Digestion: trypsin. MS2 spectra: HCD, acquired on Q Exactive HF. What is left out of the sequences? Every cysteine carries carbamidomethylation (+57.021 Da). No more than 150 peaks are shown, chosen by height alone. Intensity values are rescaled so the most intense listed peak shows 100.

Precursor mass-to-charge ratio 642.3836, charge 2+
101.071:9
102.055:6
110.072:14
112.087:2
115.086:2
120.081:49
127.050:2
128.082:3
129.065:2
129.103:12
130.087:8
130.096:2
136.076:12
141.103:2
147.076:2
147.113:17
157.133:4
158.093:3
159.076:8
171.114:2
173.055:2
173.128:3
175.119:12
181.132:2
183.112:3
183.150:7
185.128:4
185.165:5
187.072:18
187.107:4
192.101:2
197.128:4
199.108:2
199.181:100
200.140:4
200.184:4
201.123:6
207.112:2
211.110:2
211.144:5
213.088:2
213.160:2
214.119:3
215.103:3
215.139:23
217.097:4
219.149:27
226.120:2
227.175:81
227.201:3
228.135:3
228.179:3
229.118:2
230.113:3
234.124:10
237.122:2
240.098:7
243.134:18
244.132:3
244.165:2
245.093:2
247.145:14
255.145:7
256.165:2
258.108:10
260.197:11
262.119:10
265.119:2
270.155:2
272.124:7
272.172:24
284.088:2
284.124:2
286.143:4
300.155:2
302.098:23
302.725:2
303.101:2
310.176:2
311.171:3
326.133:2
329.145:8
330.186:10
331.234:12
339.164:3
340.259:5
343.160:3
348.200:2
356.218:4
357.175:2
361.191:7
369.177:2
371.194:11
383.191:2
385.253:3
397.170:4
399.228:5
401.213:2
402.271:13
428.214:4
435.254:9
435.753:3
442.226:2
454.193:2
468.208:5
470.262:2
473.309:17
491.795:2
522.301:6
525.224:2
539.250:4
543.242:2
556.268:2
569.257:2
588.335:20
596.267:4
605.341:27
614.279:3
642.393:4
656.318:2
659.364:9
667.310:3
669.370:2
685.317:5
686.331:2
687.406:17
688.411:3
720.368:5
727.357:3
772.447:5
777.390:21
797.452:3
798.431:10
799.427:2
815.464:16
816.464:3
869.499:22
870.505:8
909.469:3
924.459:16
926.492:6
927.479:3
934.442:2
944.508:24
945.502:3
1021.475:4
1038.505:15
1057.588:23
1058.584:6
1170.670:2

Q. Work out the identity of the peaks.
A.
imm Q: 101.071
imm E: 102.055
y1-H2O: 129.103
y1-NH3: 130.087
y1: 147.113
a2: 199.181
a2 M+1: 200.184
int. AAA: 214.119
b2: 227.175
b2 M+1: 228.179
int. AAL: 256.165
int. DAA: 258.108
y2: 260.197
int. DAAA: 329.145
y3: 331.234
int. EQV-H2O: 339.164
b3: 340.259
int. QVD: 343.160
int. LLE: 356.218
int. EQV: 357.175
int. LEQ: 371.194
y8-H2O^2: 399.228
y4: 402.271
int. LEQV: 470.262
y5: 473.309
y6: 588.335
y7: 687.406
y7 M+1: 688.411
y8-H2O: 797.452
y8-NH3: 798.431
y8: 815.464
y8 M+1: 816.464
y9-H2O: 926.492
y9-NH3: 927.479
y9: 944.508
y10: 1057.588
y10 M+1: 1058.584
y11: 1170.670

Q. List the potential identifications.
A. LLLEQVDAAALK (99%)
Further peaks fit a co-eluting peptide: DADLPLHFSIR (2+), giving y1 175.119, b2 187.072, b3 302.098, y4 522.301, y5 659.364, y6 772.447, y7 869.499